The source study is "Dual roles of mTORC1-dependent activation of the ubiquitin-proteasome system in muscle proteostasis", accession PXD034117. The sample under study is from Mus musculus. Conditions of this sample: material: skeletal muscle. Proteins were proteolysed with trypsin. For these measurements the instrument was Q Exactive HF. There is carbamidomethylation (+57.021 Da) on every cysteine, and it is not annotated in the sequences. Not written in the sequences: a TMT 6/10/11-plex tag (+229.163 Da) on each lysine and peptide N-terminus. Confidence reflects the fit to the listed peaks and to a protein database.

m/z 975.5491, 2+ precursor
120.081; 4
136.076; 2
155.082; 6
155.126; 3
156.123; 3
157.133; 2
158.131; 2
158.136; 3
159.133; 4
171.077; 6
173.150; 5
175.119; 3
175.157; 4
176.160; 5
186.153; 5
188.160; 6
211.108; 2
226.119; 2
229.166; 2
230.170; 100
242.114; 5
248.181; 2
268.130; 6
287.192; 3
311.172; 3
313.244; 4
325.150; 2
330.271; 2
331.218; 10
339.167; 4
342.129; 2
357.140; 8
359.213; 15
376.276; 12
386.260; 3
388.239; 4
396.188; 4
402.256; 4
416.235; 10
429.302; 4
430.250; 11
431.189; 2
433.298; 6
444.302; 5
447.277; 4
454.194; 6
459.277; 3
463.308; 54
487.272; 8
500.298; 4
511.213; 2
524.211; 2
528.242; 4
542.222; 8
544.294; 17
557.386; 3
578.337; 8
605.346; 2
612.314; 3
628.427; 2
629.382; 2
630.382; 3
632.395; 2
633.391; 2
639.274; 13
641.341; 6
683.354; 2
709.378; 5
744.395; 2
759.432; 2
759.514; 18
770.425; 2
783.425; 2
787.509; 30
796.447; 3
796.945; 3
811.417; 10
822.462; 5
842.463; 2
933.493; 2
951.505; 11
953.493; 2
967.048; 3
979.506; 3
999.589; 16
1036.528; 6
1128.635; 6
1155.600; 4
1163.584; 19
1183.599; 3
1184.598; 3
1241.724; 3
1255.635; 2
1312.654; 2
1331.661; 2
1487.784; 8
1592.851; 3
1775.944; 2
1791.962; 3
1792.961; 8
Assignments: 376.276 = y1 +K | 463.308 = y2 +S | 578.337 = y3 +D | 709.378 = y4 +M | 822.462 = y5 +L | 951.505 = y6 +E | 1163.584 = y8 +PD | 796.447 = y10++ +AK | 359.213 = b1 +E | 430.250 = b2 +A | 787.509 = b3 +K | 999.589 = b5 +PD | 500.298 = b5++ | 1128.635 = b6 +E | 1241.724 = b7 +L | 1487.784 = b9 +MD | 744.395 = b9++ | 933.493 = y6-H2O | 331.218 = a1 | 402.256 = a2 | 759.514 = a3 | 342.129 = int PDE | 230.170 = intact tag | 796.945 = y10++ isotope
Candidate sequences:
  EAKPDELMDSK 0.99
Modifications: only the fixed ones; Elemental formula: C76[13C]12H147N16[15N]3O27S; Bonds covered: 9 of 10; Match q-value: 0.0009; From protein: Vesicle-associated membrane protein-associated protein A (Vapa, Q9WV55); Protein's organism: Mus musculus; Order not shown by the fragments: P4-D5